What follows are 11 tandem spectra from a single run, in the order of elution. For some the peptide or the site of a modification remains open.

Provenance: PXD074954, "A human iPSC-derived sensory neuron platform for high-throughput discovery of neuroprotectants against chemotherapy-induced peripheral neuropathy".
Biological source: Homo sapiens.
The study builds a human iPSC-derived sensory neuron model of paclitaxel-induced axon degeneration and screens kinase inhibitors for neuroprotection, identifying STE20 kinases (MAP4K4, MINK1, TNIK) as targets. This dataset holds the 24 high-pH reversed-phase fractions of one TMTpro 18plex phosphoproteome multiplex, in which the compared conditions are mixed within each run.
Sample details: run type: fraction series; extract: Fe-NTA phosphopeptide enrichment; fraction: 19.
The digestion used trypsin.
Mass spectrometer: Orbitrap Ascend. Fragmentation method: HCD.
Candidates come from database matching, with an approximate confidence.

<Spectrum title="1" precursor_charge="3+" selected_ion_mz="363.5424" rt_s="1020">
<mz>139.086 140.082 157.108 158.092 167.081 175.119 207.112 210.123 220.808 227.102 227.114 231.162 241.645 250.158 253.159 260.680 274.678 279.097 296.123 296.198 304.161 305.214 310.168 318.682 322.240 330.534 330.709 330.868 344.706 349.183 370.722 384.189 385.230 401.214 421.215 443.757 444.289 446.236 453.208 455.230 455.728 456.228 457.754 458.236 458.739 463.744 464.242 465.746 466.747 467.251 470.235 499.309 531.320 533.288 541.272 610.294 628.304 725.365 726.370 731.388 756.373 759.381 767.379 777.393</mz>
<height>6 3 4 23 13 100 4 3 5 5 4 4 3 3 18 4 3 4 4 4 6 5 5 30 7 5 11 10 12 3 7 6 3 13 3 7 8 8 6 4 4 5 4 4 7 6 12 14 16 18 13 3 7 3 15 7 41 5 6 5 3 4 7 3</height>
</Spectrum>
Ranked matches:
- (tmtpro)-RSAS(-h2o)PER: fairly high
Intensity explained: 50%
Source protein: Serine/arginine-rich splicing factor 7 (SRSF7, Q16629)
Taxon: Homo sapiens
Fragment ions: int S(-h2o)P-CO at 139.086; y(1)-H2O at 157.108; y(1)-NH3 at 158.092; int S(-h2o)P at 167.081; y(1) at 175.119; int PE at 227.102; b(1)²⁺ at 231.162; b(2)²⁺ at 274.678; int S(-h2o)PE at 296.123; y(2) at 304.161; cleaved tag at 305.214; b(4)²⁺ at 344.706; y(3)-NH3 at 384.189; y(3) at 401.214; y(4)-NH3 at 453.208; b(6)²⁺ at 457.754; y(4) at 470.235; b(2)-NH3 at 531.320; y(5) at 541.272; y(6)-H2O at 610.294; y(6) at 628.304

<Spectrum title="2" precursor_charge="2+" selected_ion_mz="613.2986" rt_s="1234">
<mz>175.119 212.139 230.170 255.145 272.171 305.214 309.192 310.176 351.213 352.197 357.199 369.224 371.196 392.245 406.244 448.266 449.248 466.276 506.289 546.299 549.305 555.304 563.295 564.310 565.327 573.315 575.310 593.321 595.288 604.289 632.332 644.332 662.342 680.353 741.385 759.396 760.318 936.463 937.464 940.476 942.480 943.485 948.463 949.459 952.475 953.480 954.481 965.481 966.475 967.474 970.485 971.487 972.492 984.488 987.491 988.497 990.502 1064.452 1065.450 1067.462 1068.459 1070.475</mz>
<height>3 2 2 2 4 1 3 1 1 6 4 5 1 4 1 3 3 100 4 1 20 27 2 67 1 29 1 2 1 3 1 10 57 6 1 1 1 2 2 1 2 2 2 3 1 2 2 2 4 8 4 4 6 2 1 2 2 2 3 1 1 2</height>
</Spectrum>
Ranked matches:
- (tmtpro)-SGGSS(ph)PPPR: high
Intensity explained: 60%
Source protein: Pleckstrin homology domain-containing family A member 7 (PLEKHA7, Q6IQ23)
Taxon: Homo sapiens
Fragment ions: y(1) at 175.119; y(2)-NH3 at 255.145; y(2) at 272.171; cleaved tag at 305.214; y(3)-H2O at 351.213; y(3)-NH3 at 352.197; y(3) at 369.224; b(1) at 392.245; y(4)-H2O at 448.266; y(4)-NH3 at 449.248; y(4) at 466.276; b(3) at 506.289; precursor-H3PO4²⁺ at 564.310; a(4) at 565.327; b(4)-H2O at 575.310; b(4) at 593.321; precursor-H2O²⁺ at 604.289; b(5)-H3PO4 at 662.342; b(6)-H3PO4 at 759.396; b(5) at 760.318

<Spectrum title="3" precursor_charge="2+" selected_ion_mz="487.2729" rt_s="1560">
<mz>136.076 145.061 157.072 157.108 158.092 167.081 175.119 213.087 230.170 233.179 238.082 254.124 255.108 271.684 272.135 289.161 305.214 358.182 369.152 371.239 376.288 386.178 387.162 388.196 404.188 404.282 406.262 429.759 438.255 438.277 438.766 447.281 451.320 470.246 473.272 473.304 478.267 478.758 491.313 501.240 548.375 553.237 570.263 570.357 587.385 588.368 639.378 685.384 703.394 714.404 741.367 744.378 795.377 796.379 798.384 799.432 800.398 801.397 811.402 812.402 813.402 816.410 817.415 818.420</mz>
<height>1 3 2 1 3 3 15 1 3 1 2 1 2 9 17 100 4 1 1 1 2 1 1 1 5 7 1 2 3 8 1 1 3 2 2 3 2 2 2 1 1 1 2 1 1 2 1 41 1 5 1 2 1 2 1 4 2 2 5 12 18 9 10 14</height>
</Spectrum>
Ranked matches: no reliable match

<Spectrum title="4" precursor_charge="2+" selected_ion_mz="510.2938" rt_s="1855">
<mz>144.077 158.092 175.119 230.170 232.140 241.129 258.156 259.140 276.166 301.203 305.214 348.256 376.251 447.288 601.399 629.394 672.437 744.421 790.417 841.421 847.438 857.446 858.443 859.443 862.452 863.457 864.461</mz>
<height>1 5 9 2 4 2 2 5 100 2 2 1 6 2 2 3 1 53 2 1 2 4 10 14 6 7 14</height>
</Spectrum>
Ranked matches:
- (tmtpro)-AAS(-h2o)LDTR: fairly high
Intensity explained: 73%
Source protein: Voltage-dependent calcium channel beta subunit-associated regulatory protein (CBARP, Q8N350)
Taxon: Homo sapiens
Fragment ions: y(1)-NH3 at 158.092; y(1) at 175.119; y(2)-H2O at 258.156; y(2)-NH3 at 259.140; y(2) at 276.166; cleaved tag at 305.214; a(1) at 348.256; b(1) at 376.251; b(2) at 447.288; a(4) at 601.399; b(4) at 629.394; b(5) at 744.421

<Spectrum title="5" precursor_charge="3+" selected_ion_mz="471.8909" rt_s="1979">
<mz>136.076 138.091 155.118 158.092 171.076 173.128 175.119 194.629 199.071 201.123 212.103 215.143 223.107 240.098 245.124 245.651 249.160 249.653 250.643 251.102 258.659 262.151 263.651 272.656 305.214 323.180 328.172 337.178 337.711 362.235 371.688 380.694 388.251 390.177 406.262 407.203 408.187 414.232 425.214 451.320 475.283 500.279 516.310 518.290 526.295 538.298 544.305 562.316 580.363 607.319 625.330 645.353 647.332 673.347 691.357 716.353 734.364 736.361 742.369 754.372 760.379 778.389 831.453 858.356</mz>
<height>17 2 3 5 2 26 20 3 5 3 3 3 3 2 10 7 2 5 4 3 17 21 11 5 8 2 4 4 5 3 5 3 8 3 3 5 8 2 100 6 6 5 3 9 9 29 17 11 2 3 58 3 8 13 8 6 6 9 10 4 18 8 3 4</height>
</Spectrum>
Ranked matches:
- (tmtpro)-TS(ph)SESIYSR: low
- (tmtpro)-TSS(ph)ESIYSR: very low
- (tmtpro)-T(ph)SSESIYSR: very low
Localization is not certain.
Source protein: Actin-binding LIM protein 1 (ABLIM1, O14639)
Taxon: Homo sapiens
Fragment ions, assuming the first: Y immonium at 136.076; y(1)-NH3 at 158.092; int SI-CO at 173.128; y(1) at 175.119; int SI at 201.123; int YS-CO at 223.107; y(2)-NH3 at 245.124; int YS at 251.102; y(2) at 262.151; cleaved tag at 305.214; b(1) at 406.262; y(3)-H2O at 407.203; y(3)-NH3 at 408.187; y(3) at 425.214; b(2)-H3PO4 at 475.283; y(4) at 538.298; b(3)-H3PO4 at 562.316; y(5)-H2O at 607.319; y(5) at 625.330; b(4)-H3PO4 at 691.357; y(6)-H2O at 736.361; y(6) at 754.372; b(5)-H3PO4 at 778.389; b(5)-H2O at 858.356

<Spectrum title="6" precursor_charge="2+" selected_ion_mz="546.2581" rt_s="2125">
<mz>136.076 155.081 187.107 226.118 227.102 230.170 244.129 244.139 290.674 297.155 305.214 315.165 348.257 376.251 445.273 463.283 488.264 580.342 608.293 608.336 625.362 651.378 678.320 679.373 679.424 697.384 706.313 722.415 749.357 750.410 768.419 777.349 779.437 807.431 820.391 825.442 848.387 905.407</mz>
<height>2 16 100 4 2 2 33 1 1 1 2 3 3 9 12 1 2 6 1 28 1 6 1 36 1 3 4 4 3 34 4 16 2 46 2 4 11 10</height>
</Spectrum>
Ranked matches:
- (tmtpro)-AS(ph)YAAGPA: high
Intensity explained: 90%
Source protein: Catenin delta-2 (CTNND2, Q9UQB3)
Taxon: Homo sapiens
Fragment ions: Y immonium at 136.076; int GP at 155.081; y(2) at 187.107; y(3)-H2O at 226.118; y(3) at 244.129; y(4)-H2O at 297.155; cleaved tag at 305.214; y(4) at 315.165; a(1) at 348.257; b(1) at 376.251; b(2)-H3PO4 at 445.273; b(3)-H3PO4 at 608.336; a(3) at 678.320; b(4)-H3PO4 at 679.373; b(3) at 706.313; a(4) at 749.357; b(5)-H3PO4 at 750.410; b(4) at 777.349; b(6)-H3PO4 at 807.431; a(5) at 820.391; b(5) at 848.387; b(6) at 905.407

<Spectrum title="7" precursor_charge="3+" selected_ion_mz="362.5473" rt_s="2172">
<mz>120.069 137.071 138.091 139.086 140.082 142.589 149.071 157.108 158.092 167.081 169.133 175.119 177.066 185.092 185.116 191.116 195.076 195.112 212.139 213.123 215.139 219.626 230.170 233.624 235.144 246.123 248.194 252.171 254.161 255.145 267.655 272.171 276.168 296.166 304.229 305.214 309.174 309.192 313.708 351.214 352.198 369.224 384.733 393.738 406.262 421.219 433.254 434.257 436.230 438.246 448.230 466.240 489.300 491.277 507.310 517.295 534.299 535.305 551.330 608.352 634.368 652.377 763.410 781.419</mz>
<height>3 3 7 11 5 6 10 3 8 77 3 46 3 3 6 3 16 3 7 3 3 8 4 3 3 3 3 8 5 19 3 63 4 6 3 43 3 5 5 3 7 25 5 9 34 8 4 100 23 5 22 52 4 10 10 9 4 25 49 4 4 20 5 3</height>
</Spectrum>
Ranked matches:
- (tmtpro)-ETLS(-h2o)PPR: fairly high
Intensity explained: 71%
Source protein: TCF3 fusion partner (TFPT, P0C1Z6)
Taxon: Homo sapiens
Fragment ions: int S(-h2o)P-CO at 139.086; int S(-h2o)P-H2O at 149.071; y(1)-H2O at 157.108; y(1)-NH3 at 158.092; int S(-h2o)P at 167.081; y(1) at 175.119; y(3)²⁺ at 185.116; int PP at 195.112; int TL at 215.139; y(4)²⁺ at 219.626; y(2)-H2O at 254.161; y(2)-NH3 at 255.145; y(5)-NH3²⁺ at 267.655; y(2) at 272.171; y(5)²⁺ at 276.168; cleaved tag at 305.214; y(3)-H2O at 351.214; y(3)-NH3 at 352.198; y(3) at 369.224; a(1) at 406.262; y(4)-NH3 at 421.219; b(1) at 434.257; y(4) at 438.246; a(2) at 507.310; b(2)-H2O at 517.295; y(5)-NH3 at 534.299; b(2) at 535.305; y(5) at 551.330; y(6)-H2O at 634.368; y(6) at 652.377

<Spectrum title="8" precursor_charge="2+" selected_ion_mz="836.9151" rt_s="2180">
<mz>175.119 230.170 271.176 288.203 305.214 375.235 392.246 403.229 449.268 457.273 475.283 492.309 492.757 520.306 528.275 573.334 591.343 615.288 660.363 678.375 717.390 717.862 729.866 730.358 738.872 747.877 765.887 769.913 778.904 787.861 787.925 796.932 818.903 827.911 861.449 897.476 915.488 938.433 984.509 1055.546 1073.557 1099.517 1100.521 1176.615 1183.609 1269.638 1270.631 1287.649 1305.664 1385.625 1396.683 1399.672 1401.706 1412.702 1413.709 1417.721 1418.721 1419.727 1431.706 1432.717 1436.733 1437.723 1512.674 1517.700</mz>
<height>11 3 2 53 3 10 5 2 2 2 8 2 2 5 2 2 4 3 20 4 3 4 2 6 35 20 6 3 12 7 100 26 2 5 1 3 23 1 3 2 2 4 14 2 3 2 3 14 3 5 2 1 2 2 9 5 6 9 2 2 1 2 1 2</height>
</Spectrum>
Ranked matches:
- (tmtpro)-SGAAS(ph)PTGSAVDIR: fairly high
Intensity explained: 55%
Source protein: Neuroblast differentiation-associated protein AHNAK (AHNAK, Q09666)
Taxon: Homo sapiens
Fragment ions: y(1) at 175.119; y(2)-NH3 at 271.176; y(2) at 288.203; cleaved tag at 305.214; b(1) at 392.246; y(3) at 403.229; b(2) at 449.268; a(3) at 492.309; y(10)-H3PO4²⁺ at 492.757; b(3) at 520.306; y(11)-H3PO4²⁺ at 528.275; y(5) at 573.334; b(4) at 591.343; y(6) at 660.363; y(7) at 717.390; precursor-H3PO4²⁺ at 787.925; precursor-H2O²⁺ at 827.911; y(9)-H2O at 897.476; y(9) at 915.488; b(7)-H2O at 938.433; y(10)-H3PO4 at 984.509; y(11)-H3PO4 at 1055.546; b(10)-H3PO4 at 1073.557; y(13)-H3PO4 at 1183.609; b(12)-H3PO4 at 1287.649; b(12) at 1385.625

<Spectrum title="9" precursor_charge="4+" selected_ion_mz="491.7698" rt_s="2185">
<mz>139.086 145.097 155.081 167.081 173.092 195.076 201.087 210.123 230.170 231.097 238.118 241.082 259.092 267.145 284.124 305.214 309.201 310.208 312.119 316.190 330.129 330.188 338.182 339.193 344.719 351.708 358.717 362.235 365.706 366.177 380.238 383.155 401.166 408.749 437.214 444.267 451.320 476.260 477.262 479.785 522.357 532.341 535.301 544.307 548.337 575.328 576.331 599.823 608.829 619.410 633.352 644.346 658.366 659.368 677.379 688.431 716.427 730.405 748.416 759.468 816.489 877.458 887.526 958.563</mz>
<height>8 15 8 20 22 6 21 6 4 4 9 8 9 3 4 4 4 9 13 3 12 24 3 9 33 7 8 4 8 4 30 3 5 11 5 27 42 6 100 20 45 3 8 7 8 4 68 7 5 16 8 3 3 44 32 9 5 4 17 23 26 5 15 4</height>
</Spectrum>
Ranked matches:
- (tmtpro)-GDVTAEEAAGAS(-h2o)PAK(tmtpro): fairly high
Intensity explained: 86%
Source protein: MARCKS-related protein (MARCKSL1, P49006)
Taxon: Homo sapiens
Fragment ions: int S(-h2o)P-CO at 139.086; int TA-CO at 145.097; int TA-H2O at 155.081; int S(-h2o)P at 167.081; int TA at 173.092; int AE at 201.087; int EE-CO at 231.097; int AS(-h2o)P at 238.118; int EE-H2O at 241.082; int EE at 259.092; cleaved tag at 305.214; y(3)²⁺ at 310.208; int AEE-H2O at 312.119; int AEE at 330.129; y(4)²⁺ at 344.719; b(1) at 362.235; y(5)²⁺ at 380.238; int AEEA at 401.166; y(6)²⁺ at 408.749; y(7)²⁺ at 444.267; y(1) at 451.320; b(2) at 477.262; y(8)²⁺ at 479.785; y(2) at 522.357; y(9)-H2O²⁺ at 535.301; y(9)²⁺ at 544.307; a(3) at 548.337; b(3) at 576.331; y(10)-H2O²⁺ at 599.823; y(10)²⁺ at 608.829; y(3) at 619.410; y(11)²⁺ at 644.346; b(4)-H2O at 659.368; b(4) at 677.379; y(4) at 688.431; b(5)-H2O at 730.405; b(5) at 748.416; y(5) at 759.468; y(6) at 816.489; b(6) at 877.458; y(7) at 887.526; y(8) at 958.563

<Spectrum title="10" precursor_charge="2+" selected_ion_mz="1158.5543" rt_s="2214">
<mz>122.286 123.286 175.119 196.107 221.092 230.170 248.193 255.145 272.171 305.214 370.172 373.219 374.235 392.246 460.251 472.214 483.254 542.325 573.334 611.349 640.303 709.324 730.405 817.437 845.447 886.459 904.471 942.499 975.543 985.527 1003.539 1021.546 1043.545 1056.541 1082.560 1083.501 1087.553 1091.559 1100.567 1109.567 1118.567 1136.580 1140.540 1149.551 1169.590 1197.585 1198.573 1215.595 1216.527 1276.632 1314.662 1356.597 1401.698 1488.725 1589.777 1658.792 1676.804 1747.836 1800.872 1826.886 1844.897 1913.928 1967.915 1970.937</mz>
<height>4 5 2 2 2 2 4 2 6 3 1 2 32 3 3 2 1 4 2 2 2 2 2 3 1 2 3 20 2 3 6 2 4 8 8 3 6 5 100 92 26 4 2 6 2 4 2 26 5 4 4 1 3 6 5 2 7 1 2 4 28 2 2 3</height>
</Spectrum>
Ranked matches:
- (tmtpro)-SPASTS(ph)SVN(deam)GTPGSQLSTPR: fairly high
Intensity explained: 69%
Source protein: Serine/threonine-protein kinase DCLK1 (DCLK1, O15075)
Taxon: Homo sapiens
Fragment ions: y(1) at 175.119; y(2)-NH3 at 255.145; y(2) at 272.171; cleaved tag at 305.214; int PGSQ at 370.172; y(3) at 373.219; b(1) at 392.246; y(4) at 460.251; int PGSQL at 483.254; b(3)-H2O at 542.325; y(5) at 573.334; b(5)-H2O at 730.405; b(6)-H3PO4 at 817.437; y(8) at 845.447; b(7)-H3PO4 at 904.471; y(9) at 942.499; b(8)-H3PO4 at 1003.539; y(10) at 1043.545; y(11)-H2O at 1082.560; b(8)-H2O at 1083.501; y(11) at 1100.567; precursor-H3PO4²⁺ at 1109.567; b(9)-H3PO4 at 1118.567; precursor-H2O²⁺ at 1149.551; y(12)-H2O at 1197.585; y(12)-NH3 at 1198.573; y(12) at 1215.595; b(11)-H3PO4 at 1276.632; y(13) at 1314.662; b(11)-H2O at 1356.597; y(14) at 1401.698; y(17)-H3PO4 at 1658.792; y(19)-H3PO4 at 1826.886

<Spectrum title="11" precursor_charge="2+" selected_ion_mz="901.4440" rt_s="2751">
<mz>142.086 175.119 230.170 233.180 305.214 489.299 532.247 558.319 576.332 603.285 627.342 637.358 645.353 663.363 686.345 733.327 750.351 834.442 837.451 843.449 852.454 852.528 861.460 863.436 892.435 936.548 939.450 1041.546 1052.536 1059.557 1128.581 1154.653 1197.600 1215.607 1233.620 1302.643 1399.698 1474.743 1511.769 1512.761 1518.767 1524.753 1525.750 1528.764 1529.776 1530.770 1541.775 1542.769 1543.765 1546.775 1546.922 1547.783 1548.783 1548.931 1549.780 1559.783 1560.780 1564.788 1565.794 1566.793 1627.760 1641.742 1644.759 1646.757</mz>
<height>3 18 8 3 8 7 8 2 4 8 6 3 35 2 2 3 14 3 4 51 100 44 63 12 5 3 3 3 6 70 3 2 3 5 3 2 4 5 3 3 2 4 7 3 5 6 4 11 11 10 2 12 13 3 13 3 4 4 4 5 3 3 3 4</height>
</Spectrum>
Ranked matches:
- (tmtpro)-PSSS(ph)PVIFAGGQDR: high
Intensity explained: 47%
Source protein: Poly(rC)-binding protein 2 (PCBP2, Q15366)
Taxon: Homo sapiens
Fragment ions: y(1) at 175.119; cleaved tag at 305.214; b(2) at 489.299; y(5) at 532.247; b(3)-H2O at 558.319; b(3) at 576.332; y(6) at 603.285; b(4)-H3PO4 at 645.353; y(7)-NH3 at 733.327; y(7) at 750.351; precursor-H3PO4²⁺ at 852.454; y(8) at 863.436; precursor-H2O²⁺ at 892.435; b(6) at 939.450; y(10)-H2O at 1041.546; b(7) at 1052.536; y(10) at 1059.557; y(11)-H3PO4 at 1128.581; y(12)-H3PO4 at 1215.607; y(13)-H3PO4 at 1302.643; b(13) at 1627.760